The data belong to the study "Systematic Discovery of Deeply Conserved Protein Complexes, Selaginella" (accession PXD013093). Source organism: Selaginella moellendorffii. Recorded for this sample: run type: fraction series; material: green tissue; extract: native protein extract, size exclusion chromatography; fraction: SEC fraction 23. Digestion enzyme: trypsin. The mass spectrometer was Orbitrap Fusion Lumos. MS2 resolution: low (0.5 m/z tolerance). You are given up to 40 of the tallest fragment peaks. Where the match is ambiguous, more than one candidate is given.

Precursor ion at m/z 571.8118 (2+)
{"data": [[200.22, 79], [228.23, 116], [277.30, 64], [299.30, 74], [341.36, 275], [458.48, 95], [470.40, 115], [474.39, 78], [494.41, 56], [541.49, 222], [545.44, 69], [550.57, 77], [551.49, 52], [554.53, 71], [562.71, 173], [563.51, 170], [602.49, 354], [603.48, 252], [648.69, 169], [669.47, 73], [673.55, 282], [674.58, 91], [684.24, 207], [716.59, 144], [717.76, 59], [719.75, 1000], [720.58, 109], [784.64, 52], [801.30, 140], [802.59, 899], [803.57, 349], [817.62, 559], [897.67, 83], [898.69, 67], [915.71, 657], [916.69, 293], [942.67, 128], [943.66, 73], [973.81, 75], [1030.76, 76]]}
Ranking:
- NLIEAGADALR: 0.99
Error: -0.1 ppm | Measured neutral mass: 1141.609 Da | Order taken from the database: N1-L2, D8-R11
Explained peaks: 200.22 a2+; 228.23 b2+; 341.36 b3+; 458.48 y9++; 470.40 b4+; 474.39 y4+; 541.49 b5+; 545.44 y5+; 602.49 y6+; 669.47 b7+; 673.55 y7+; 674.58 y7+ iso1; 802.59 y8+; 803.57 y8+ iso1; 897.67 y9-H2O+; 915.71 y9+; 916.69 y9+ iso1